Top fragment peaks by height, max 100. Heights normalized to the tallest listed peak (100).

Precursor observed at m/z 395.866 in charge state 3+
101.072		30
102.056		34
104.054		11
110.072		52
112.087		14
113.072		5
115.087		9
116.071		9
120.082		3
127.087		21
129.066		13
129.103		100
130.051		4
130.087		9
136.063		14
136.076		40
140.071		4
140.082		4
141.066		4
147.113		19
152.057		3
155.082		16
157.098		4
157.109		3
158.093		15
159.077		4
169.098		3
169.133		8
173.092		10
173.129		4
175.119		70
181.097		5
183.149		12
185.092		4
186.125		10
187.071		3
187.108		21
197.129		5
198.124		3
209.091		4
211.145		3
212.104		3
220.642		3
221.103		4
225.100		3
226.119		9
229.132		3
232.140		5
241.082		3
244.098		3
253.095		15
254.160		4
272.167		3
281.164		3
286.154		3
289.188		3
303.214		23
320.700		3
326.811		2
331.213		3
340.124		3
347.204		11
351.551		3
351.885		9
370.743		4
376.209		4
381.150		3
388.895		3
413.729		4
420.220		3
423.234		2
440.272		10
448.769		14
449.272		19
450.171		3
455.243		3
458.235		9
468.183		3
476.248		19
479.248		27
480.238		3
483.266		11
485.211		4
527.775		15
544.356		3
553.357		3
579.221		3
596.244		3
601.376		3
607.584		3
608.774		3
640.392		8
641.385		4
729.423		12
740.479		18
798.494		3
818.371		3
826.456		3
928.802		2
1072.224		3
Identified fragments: 102.056: a1, 110.072: imm H, 112.087: imm R-NH3, 130.051: b1, 157.109: y1-H2O, 158.093: y1-NH3, 175.119: y1, 220.642: y3++, 241.082: b2-H2O, 303.214: y2, 320.700: y5++, 376.209: y6-H2O++, 413.729: y7++, 440.272: y3, 455.243: y8-H2O++, 553.357: y4, 640.392: y5, 826.456: y7
Assignment: [Acetyl]-SETGESLHKR, probability 0.99
Modifications: acetylation on the N-terminus | Formula: C48H80N16O19 | Intensity explained: 27% | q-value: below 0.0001 | From protein: Oxysterol binding protein 1 (NCU00579, V5IQK7) | Position in protein: 2-11 | Precursor neutral mass: 1184.576 Da | Order taken from the database: E2-T3, G4-E5

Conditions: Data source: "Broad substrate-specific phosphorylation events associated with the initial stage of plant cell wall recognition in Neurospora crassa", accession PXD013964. The sample was sourced from Neurospora crassa. Sample details: strain: FGSC 2489; genotype: wild type; medium: Vogel's salts, pre-grown on 2% sucrose; treatment: cellobiose; dose: 0.5%; time: 2 minute. The proteins were cleaved with trypsin. MS instrument: Q Exactive.